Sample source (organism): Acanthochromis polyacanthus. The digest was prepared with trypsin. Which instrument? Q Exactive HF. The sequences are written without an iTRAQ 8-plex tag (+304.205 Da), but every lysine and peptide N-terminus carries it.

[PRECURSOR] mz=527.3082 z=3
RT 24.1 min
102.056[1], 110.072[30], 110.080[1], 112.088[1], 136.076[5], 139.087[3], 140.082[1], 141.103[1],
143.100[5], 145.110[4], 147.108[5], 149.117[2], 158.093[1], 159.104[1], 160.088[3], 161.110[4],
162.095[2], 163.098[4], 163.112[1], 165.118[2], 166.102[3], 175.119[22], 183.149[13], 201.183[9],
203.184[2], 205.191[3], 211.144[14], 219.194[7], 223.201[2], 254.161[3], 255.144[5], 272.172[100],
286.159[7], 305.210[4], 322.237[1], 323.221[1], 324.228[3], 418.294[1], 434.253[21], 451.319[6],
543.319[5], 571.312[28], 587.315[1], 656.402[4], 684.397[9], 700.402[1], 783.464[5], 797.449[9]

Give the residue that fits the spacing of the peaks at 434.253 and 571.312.
The gap comes to 137.059. The residue that fits is histidine (H), residue mass 137.059.

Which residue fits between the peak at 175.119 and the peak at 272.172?
The interval measures 97.053 and matches proline (P), residue mass 97.053.

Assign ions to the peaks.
{"immonium E": 102.06, "immonium H": 110.07, "immonium R-NH3": 112.09, "y1-NH3": 158.09, "y1": 175.12, "PL-CO internal": 183.15, "PL internal": 211.14, "y2-H2O": 254.16, "y2-NH3": 255.14, "y2": 272.17, "b2 2+": 286.16, "cleaved tag": 305.21, "PLL internal": 324.23, "b1": 434.25, "a2": 543.32, "b2": 571.31, "y5": 587.32, "a3": 656.40, "b3": 684.40, "y6": 700.40, "b4": 783.46, "y7": 797.45}

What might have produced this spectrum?
1. EHLVPLLSDPR: 99%

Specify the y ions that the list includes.
y1, y2, y5, y6 and y7.

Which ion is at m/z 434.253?
That's b1 at m/z 434.253, in other words the first residue (E), charge 1+.

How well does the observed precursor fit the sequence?
Compared with the calculated m/z (527.3085), the error amounts to -0.6 ppm.